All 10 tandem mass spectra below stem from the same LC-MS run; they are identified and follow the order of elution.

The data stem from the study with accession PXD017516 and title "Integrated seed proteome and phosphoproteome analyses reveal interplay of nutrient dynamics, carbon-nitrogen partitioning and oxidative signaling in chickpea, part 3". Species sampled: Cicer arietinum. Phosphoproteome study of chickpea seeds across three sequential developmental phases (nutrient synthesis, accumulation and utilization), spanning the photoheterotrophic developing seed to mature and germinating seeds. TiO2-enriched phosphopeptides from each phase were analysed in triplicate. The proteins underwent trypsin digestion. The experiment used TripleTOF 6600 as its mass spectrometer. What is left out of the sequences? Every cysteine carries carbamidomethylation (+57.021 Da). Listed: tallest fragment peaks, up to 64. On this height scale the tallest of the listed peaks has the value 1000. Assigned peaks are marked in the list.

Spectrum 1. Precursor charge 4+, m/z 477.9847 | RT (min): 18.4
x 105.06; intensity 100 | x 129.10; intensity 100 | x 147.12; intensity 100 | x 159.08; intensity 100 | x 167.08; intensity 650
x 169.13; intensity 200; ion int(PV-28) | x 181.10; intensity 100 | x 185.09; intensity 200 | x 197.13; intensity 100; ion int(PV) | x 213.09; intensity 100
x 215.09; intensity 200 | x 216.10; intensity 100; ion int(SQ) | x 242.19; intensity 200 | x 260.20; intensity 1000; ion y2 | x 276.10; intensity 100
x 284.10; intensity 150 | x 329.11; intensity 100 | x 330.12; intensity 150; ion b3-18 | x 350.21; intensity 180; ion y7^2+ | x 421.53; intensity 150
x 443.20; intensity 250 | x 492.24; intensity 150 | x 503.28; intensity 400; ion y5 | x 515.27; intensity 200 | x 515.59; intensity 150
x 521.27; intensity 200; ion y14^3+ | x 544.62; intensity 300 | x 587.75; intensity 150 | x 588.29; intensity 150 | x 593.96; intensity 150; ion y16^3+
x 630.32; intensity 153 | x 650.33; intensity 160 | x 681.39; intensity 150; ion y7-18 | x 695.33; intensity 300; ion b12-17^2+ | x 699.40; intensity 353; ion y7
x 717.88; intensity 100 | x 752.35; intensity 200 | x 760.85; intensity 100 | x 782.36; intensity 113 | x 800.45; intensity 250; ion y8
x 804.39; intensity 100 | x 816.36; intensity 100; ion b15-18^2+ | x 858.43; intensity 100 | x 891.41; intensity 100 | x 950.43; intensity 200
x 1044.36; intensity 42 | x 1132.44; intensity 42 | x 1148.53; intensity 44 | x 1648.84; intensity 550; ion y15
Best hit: EMSQENRPHTPVGADLK 90%

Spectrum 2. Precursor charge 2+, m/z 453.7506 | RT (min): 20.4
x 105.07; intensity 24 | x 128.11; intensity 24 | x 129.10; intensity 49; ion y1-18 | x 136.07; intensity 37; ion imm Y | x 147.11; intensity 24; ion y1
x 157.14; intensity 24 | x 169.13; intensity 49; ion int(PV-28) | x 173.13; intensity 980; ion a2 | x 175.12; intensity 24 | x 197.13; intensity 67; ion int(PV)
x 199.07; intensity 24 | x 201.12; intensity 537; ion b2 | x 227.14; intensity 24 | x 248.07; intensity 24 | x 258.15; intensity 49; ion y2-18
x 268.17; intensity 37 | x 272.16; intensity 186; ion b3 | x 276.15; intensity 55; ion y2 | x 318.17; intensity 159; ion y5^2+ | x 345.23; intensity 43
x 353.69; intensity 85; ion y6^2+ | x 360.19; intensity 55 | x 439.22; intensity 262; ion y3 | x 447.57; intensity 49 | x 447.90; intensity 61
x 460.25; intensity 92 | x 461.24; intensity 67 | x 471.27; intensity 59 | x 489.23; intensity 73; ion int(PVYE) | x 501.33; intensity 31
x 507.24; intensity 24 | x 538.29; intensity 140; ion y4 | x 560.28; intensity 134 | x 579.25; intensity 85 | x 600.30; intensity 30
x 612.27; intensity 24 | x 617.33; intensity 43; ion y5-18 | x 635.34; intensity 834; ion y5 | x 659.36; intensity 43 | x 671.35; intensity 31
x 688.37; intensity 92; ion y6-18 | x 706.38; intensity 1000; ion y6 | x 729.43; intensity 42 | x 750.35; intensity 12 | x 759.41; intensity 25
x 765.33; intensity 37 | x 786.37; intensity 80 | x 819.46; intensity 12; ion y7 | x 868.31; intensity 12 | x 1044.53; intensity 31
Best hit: SLAPVYEK 99%

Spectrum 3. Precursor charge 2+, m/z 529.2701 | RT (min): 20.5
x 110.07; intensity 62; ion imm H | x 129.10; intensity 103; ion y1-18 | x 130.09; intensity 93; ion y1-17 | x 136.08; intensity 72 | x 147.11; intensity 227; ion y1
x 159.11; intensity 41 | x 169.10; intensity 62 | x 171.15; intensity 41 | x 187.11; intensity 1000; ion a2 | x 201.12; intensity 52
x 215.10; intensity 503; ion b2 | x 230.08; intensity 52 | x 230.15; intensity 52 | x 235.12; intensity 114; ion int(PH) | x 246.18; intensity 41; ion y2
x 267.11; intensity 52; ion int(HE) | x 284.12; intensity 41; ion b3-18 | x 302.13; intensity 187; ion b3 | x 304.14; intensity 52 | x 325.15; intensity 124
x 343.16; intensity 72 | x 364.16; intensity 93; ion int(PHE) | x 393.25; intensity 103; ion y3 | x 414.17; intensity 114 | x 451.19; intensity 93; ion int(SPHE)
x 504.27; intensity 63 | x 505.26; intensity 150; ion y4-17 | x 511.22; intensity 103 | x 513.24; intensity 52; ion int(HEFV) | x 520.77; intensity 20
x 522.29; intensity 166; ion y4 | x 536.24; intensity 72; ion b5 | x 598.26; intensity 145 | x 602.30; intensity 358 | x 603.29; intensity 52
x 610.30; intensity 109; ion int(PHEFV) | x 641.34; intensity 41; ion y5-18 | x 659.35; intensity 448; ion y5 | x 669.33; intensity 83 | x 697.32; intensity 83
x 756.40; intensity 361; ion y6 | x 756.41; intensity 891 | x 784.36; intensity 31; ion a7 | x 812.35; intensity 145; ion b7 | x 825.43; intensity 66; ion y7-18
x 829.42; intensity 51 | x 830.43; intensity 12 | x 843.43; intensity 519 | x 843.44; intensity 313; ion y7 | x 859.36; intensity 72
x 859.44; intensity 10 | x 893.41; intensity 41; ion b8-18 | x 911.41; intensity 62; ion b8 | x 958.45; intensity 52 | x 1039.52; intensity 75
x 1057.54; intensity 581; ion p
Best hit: DVSPHEFVK 99%

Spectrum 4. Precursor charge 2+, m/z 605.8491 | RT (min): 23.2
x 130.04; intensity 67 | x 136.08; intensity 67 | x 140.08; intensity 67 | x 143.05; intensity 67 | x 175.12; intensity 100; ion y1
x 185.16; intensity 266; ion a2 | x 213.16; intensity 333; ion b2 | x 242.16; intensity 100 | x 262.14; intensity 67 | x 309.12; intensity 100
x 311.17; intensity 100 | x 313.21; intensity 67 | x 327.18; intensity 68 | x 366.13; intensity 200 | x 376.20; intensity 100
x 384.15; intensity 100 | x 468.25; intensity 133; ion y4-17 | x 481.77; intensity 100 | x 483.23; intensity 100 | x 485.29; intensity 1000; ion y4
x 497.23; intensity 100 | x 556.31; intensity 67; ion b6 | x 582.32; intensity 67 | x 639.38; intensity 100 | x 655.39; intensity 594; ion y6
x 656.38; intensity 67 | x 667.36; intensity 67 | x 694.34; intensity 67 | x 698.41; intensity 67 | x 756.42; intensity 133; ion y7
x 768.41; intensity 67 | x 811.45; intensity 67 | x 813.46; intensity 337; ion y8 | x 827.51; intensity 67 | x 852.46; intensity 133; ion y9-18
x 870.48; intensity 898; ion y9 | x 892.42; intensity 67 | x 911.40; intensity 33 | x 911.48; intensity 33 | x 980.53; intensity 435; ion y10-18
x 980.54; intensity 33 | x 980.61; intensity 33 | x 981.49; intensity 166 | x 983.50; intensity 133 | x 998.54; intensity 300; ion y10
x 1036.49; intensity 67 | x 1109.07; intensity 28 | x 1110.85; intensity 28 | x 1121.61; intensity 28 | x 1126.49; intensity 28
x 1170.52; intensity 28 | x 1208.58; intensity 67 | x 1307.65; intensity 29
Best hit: VLQGGTGIPNVR 99%

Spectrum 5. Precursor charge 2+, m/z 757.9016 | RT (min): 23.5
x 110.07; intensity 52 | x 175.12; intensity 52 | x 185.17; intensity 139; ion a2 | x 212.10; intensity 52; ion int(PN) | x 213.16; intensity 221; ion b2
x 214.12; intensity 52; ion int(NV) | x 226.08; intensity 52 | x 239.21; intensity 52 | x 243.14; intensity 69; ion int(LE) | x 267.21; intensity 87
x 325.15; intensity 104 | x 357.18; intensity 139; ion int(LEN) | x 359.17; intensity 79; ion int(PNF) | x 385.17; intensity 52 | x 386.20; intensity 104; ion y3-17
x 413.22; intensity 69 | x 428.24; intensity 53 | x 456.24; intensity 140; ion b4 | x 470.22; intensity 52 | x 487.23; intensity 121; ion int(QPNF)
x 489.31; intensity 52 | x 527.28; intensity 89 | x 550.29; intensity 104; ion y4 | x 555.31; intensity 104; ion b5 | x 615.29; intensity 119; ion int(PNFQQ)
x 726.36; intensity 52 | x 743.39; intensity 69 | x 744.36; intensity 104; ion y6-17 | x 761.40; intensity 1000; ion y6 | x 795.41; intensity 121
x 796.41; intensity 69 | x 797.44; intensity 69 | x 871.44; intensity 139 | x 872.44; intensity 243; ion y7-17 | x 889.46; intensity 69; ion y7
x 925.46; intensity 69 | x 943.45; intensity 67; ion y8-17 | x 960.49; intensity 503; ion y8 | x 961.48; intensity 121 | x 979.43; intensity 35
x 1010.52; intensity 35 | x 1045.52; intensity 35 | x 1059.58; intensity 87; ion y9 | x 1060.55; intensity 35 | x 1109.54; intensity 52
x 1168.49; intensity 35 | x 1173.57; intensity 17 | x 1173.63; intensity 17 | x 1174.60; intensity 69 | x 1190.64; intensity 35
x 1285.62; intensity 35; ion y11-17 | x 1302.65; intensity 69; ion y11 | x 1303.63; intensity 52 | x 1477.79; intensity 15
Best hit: VLENVAQPNFQQK 99%

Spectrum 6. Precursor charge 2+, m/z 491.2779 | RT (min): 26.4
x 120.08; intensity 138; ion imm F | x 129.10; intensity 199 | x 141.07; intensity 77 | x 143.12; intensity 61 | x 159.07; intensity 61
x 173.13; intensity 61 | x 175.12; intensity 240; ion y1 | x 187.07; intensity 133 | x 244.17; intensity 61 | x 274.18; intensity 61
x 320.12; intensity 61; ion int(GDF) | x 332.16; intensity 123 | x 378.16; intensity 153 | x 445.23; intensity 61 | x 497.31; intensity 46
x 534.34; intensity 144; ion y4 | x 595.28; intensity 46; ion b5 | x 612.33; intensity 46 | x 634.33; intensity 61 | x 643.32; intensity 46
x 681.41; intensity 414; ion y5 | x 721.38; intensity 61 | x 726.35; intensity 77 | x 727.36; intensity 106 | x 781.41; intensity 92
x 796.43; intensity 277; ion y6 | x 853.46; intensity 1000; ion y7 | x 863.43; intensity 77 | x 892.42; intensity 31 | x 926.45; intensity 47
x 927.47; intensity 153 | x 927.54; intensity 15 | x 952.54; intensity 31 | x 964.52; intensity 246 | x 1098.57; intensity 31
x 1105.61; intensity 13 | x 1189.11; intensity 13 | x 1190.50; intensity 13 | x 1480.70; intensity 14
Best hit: KGDFFLVR 99%

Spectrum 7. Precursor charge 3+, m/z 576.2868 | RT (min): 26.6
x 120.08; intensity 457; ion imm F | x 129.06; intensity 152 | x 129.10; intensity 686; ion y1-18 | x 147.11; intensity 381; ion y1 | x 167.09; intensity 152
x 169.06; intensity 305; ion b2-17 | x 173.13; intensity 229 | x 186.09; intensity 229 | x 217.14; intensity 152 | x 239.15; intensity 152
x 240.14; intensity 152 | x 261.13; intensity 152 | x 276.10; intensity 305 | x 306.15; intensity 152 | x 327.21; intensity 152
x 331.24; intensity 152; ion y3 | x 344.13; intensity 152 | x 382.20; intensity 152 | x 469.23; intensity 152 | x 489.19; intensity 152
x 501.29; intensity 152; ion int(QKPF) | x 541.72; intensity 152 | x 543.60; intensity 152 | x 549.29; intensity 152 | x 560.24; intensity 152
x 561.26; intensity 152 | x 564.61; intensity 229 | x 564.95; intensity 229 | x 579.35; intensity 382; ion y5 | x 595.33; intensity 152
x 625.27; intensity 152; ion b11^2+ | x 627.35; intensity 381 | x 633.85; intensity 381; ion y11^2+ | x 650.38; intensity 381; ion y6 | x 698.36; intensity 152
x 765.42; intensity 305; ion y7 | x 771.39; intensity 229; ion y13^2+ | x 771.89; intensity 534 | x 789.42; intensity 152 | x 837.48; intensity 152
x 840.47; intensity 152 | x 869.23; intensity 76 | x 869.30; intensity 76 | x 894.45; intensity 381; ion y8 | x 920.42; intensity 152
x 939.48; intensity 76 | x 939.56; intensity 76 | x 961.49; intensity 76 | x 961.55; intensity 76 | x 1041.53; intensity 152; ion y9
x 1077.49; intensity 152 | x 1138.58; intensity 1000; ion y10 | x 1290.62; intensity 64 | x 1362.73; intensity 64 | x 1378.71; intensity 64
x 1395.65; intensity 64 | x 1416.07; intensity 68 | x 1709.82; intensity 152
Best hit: GQM(ox)QKPFEDATFALK 99%

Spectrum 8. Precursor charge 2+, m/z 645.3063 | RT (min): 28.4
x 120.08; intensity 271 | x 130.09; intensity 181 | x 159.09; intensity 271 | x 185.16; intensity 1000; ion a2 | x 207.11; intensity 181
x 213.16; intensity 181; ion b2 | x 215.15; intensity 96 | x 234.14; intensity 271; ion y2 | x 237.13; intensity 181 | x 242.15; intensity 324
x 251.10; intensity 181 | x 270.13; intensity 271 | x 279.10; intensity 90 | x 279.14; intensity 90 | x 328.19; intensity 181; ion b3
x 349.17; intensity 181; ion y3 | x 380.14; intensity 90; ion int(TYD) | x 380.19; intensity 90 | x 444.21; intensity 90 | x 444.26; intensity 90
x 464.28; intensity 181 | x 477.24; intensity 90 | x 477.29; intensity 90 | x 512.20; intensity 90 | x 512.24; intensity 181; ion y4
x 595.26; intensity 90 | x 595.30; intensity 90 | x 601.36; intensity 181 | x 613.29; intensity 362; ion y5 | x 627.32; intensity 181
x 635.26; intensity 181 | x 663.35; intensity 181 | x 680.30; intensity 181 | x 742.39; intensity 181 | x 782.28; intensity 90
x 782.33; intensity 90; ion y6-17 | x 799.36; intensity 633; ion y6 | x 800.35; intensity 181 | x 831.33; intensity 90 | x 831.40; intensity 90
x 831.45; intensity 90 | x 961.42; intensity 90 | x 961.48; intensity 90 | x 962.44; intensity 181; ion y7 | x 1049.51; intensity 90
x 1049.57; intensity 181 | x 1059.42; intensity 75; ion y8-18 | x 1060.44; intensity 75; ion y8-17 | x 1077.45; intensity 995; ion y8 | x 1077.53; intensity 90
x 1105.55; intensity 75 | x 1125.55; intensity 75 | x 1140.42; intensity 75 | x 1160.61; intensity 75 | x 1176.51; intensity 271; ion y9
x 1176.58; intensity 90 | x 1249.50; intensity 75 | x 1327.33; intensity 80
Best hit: IVDYWTYDSK 99%

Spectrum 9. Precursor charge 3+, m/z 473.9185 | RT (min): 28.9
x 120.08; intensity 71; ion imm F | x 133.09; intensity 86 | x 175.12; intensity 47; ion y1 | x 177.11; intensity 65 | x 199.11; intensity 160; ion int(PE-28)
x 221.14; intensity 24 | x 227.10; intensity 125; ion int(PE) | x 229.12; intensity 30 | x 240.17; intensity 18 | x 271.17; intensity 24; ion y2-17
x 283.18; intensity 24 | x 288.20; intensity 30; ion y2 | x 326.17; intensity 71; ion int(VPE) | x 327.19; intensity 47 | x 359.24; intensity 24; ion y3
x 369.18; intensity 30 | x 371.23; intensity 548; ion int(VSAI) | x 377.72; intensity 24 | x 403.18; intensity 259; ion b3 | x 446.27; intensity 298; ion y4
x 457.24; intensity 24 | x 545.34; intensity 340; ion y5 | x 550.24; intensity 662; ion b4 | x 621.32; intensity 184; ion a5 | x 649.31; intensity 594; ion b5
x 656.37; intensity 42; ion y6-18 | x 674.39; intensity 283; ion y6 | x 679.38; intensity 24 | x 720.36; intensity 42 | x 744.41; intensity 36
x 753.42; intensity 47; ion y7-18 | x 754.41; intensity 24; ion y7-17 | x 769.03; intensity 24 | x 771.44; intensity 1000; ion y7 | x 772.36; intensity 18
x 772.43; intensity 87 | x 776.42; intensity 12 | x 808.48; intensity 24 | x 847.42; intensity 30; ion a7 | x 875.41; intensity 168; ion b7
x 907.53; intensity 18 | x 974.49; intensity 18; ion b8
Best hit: RMDFVPEVSAIR 99%

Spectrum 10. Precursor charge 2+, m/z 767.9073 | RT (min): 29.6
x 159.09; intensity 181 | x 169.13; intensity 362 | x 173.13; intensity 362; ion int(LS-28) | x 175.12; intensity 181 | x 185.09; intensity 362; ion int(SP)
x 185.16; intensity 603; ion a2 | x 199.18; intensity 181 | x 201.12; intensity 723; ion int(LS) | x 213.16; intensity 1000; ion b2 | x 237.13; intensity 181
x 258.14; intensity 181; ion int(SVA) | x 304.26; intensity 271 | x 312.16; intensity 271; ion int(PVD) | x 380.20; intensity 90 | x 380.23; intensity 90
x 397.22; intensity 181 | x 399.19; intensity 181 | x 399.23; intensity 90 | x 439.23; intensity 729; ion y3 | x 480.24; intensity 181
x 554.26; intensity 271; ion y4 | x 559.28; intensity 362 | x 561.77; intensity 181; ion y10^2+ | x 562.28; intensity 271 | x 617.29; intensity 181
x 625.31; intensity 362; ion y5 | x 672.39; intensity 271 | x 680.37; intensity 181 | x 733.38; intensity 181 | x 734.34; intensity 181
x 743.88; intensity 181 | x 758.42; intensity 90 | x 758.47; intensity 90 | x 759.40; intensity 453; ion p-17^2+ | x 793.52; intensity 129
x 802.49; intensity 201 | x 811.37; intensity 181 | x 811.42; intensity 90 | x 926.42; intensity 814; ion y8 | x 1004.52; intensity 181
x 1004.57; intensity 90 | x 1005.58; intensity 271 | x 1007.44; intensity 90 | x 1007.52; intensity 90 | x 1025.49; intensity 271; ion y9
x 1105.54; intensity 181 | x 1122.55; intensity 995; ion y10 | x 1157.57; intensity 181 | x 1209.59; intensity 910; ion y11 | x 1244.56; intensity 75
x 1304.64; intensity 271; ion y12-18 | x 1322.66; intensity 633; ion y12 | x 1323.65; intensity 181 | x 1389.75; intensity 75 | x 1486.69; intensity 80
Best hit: VILSPVDSVADTYR 99%